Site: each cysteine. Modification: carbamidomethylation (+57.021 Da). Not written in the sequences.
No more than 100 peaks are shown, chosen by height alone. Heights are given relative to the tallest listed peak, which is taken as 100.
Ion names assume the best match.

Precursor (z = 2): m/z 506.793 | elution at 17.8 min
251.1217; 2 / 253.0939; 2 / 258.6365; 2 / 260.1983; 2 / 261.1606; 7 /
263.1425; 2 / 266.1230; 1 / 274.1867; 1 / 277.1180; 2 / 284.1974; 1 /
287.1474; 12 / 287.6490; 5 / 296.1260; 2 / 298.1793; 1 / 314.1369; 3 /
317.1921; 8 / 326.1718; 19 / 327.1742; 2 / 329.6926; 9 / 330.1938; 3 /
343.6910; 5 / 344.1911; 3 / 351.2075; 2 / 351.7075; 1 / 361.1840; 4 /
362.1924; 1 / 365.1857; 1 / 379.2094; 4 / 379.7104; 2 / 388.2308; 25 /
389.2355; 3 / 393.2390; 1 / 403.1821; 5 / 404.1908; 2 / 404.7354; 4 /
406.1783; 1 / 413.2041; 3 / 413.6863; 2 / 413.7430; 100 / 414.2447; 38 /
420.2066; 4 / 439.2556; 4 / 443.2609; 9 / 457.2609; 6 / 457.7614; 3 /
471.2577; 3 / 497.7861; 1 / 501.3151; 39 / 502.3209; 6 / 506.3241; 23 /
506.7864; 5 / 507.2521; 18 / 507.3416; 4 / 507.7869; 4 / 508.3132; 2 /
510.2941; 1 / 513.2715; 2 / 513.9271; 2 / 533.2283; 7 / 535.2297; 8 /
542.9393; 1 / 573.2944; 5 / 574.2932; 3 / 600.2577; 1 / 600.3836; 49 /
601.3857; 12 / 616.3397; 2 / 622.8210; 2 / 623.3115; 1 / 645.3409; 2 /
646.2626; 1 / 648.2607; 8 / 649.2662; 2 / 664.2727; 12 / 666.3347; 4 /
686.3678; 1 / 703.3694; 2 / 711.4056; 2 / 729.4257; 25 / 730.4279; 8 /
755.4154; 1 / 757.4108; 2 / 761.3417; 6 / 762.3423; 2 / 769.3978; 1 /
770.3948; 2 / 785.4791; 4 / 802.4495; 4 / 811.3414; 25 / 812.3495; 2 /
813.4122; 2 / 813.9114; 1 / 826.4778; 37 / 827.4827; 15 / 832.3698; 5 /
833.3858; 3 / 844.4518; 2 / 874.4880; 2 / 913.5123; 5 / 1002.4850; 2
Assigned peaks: y3 +AAR 317.1921; y4 +A 388.2308; y5 +I 501.3151; y6 +V 600.3836; y7 +E 729.4257; y8 +P 826.4778; y8++ 413.7430; y9 +S 913.5123; y9++ 457.2609; b4 413.2041; y8-H2O++ 404.7354; precursor-H2O++ 497.7861; int. VIA 284.1974; int. SPE-H2O 296.1260; int. SPE 314.1369; int. PEV 326.1718; int. PEVI 439.2556; int. PEVIA 510.2941; int. PEV M+1 327.1742; y4 M+1 389.2355; y8++ M+1 414.2447; y9++ M+1 457.7614; y5 M+1 502.3209; y6 M+1 601.3857; y7 M+1 730.4279; y8 M+1 827.4827
Match: VSPEVIAAAR
ID confidence: confident
Chemical formula: C44H77N13O14; Explained intensity: 59%; Bond coverage: 7 of 9; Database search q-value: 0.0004; Protein match: Methyltransferase type 11 domain-containing protein (MXAN_4369, Q1D481); Measured neutral mass: 1011.571 Da; Peptide ends: one end was not made by the enzyme; Order taken from the database: A8-R10

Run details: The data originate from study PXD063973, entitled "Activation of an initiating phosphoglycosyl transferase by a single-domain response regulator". This sample is of Myxococcus xanthus DK 1622 origin. Experimental condition: strain: DK1622 background; material: cells. Protein digestion was performed with trypsin. Spectra were acquired by HCD fragmentation; the instrument was Orbitrap Exploris 480.